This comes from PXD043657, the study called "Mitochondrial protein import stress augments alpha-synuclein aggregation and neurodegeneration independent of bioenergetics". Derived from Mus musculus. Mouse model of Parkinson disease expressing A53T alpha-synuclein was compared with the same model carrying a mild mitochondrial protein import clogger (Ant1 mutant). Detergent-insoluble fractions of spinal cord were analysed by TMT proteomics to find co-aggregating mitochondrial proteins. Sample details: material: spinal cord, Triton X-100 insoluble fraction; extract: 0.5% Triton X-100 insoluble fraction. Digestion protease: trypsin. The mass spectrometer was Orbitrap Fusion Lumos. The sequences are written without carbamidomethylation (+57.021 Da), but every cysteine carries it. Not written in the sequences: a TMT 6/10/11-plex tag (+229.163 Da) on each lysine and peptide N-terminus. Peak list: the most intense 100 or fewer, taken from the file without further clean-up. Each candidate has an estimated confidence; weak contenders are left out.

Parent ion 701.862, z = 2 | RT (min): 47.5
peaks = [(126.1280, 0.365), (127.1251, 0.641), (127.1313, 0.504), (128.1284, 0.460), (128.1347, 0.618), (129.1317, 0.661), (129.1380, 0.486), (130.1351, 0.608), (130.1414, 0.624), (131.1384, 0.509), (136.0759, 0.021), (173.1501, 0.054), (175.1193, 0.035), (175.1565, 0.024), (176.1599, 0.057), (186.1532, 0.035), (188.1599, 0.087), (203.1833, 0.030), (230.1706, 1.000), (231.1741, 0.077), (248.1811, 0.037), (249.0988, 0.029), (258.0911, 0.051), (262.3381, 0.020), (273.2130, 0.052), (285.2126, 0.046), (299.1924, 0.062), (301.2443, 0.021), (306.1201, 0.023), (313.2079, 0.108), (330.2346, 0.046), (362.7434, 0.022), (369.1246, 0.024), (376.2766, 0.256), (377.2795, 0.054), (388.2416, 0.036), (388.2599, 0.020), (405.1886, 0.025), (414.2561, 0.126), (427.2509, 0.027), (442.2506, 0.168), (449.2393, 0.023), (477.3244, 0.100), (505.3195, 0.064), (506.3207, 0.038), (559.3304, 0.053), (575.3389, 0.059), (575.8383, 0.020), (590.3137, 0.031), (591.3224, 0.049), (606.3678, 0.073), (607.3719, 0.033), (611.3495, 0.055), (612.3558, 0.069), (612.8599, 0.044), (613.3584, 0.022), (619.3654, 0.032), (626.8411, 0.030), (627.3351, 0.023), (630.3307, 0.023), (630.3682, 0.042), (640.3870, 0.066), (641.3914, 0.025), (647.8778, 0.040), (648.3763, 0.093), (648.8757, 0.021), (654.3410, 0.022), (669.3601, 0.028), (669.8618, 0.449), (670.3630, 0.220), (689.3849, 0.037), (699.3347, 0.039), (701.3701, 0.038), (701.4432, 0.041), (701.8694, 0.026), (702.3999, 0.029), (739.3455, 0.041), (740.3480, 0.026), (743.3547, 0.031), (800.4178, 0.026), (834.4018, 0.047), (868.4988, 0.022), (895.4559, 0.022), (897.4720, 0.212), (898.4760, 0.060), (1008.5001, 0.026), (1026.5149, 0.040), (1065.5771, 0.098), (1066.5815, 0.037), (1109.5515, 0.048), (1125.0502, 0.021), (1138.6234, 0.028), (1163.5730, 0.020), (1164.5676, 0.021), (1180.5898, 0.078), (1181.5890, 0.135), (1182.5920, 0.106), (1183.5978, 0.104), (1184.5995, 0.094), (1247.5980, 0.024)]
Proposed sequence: M[Oxidation]EPCYTK - 90%
Monoisotopic mass: 1401.7038 Da
Bond coverage: 6 of 6
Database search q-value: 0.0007
Taxon: Mus musculus
Order taken from the database: none
Ion assignments: 126.1280 tag reporter, 127.1251 tag reporter, 127.1313 tag reporter, 128.1284 tag reporter, 128.1347 tag reporter, 129.1317 tag reporter, 129.1380 tag reporter, 130.1351 tag reporter, 130.1414 tag reporter, 131.1384 tag reporter, 136.0759 Y immonium, 230.1706 whole tag, 231.1741 whole tag 13C, 376.2766 y1, 377.2795 y1 13C, 442.2506 b2-CH4SO, 449.2393 y5²⁺, 477.3244 y2, 640.3870 y3, 641.3914 y3 13C, 669.8618 precursor-CH4SO²⁺, 670.3630 precursor-CH4SO²⁺ 13C, 699.3347 b4-CH4SO, 800.4178 y4, 897.4720 y5, 898.4760 y5 13C, 1008.5001 y6-H2O, 1026.5149 y6